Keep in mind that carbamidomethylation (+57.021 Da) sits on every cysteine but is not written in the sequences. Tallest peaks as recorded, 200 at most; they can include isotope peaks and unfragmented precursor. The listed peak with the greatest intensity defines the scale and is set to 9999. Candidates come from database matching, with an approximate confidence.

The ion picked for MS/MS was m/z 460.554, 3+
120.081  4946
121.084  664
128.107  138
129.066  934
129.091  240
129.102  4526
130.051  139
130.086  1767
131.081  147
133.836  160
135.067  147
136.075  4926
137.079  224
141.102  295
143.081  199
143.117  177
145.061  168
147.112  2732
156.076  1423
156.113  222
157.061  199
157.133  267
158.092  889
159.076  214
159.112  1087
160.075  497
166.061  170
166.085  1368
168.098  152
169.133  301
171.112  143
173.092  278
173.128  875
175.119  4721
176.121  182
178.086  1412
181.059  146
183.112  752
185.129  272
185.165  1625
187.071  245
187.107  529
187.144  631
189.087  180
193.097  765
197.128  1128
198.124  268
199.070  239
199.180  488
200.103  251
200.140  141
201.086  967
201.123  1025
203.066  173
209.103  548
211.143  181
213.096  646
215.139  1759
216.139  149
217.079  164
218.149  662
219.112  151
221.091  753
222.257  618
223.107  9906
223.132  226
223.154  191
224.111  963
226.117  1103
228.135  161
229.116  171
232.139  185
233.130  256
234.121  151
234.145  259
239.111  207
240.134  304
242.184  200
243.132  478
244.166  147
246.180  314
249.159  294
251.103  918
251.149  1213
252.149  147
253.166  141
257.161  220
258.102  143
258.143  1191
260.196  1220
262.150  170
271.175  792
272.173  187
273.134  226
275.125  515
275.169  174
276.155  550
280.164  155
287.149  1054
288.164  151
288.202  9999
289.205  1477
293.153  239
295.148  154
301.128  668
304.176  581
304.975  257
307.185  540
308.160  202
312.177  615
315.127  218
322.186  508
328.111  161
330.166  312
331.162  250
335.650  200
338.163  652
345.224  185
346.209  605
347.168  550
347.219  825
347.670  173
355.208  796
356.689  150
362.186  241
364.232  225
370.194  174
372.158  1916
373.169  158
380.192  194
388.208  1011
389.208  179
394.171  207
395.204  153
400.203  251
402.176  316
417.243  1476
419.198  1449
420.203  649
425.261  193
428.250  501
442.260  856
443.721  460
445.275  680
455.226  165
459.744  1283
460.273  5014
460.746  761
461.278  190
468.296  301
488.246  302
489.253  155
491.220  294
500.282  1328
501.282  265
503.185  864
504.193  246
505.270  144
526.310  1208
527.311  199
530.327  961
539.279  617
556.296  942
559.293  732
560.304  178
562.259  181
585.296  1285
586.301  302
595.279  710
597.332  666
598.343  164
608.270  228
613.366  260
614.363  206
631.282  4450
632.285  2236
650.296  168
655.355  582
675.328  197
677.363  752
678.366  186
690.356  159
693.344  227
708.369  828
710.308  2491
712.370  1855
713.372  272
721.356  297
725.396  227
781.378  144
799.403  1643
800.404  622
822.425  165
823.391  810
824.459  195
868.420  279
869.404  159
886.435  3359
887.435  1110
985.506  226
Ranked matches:
  SYGSVSSGETLHR [99%]
Modifications: none
Molecular formula: C57H90N18O22
Bonds covered: 10 of 12
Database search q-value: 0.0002
Source protein: Coiled-coil domain-containing protein 136 (Ccdc136, Q3TVA9)
Protein positions: 812-824
Taxon: Mus musculus
Precursor neutral mass: 1378.640 Da
Peak identities: a2 (223.107), immonium Y (136.075), y1 (175.119), y8 (886.435), y6 (712.370), y7 (799.403), y4 (526.310), y8 M+1 (887.435), a2 M+1 (224.111), b2 (251.103), y1-NH3 (158.092), y7 M+1 (800.404), y2 (312.177), y5 (655.355), y8^2 (443.721), y8-H2O (868.420), y6 M+1 (713.372), y7^2 (400.203), GSVS internal (331.162), y9 (985.506), immonium Y M+1 (137.079), y4 M+1 (527.311), y3 (425.261), y1 M+1 (176.121), y8-NH3 (869.404), y2-NH3 (295.148), y6^2 (356.689)
Likely co-fragmented peptide: KLDAQVQELHAK (3+, m/z 460.59): y1 (147.112), y2 (218.149), b2 (242.184), y3 (355.208), b4 (428.250), y5 (597.332), y6 (725.396), y7 (824.459)

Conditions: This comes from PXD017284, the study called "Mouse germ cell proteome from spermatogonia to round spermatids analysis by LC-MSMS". Organism of origin: Mus musculus. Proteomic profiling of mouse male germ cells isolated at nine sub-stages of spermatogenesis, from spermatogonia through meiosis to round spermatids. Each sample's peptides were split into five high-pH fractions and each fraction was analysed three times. Experimental condition: material: male germ cells; time: round spermatids; fraction: fraction 1. For digestion, trypsin was used. Acquisition: HCD on Q Exactive HF.